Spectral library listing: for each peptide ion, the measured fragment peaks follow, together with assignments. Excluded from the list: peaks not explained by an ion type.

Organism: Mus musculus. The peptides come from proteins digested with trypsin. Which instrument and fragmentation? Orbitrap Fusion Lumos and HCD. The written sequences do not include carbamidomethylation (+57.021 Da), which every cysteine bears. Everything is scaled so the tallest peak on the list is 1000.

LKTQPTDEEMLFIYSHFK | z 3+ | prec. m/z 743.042
mz 120.081 intens 271 imm(F)
mz 129.102 intens 509 y(1)-H2O
mz 230.113 intens 147 int. TQ
mz 233.165 intens 190 int. LF-CO
mz 242.186 intens 193 b(2)
mz 261.160 intens 102 int. LF
mz 294.180 intens 148 y(2)
mz 343.233 intens 79 b(3)
mz 397.713 intens 73 y(6)^2
mz 431.239 intens 195 y(3)
mz 443.178 intens 95 int. PTDE
mz 518.272 intens 318 y(4)
mz 572.223 intens 142 int. PTDEE
mz 681.335 intens 864 y(5)
mz 794.420 intens 716 y(6)
mz 878.917 intens 304 y(14)^2
mz 879.418 intens 409 y(14)^2 13C
mz 913.462 intens 76 b(8)
mz 941.487 intens 1000 y(7)
mz 1042.502 intens 428 b(9)
mz 1054.572 intens 369 y(8)
mz 1155.529 intens 78 b(10)-H2O
mz 1173.548 intens 497 b(10)
mz 1185.606 intens 157 y(9)
mz 1286.630 intens 219 b(11)
mz 1433.704 intens 91 b(12)
mz 1756.817 intens 99 y(14)
Conf.: near certain, 99%

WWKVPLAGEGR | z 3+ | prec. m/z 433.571
mz 159.091 intens 500 imm(W)
mz 175.118 intens 171 y(1)
mz 232.140 intens 450 y(2)
mz 350.191 intens 133 y(7)^2
mz 418.205 intens 532 y(4)
mz 489.241 intens 1000 y(5)
mz 600.336 intens 146 b(4)
mz 602.325 intens 170 y(6)
mz 699.378 intens 576 y(7)
mz 798.453 intens 161 y(8)
Conf.: near certain, 99%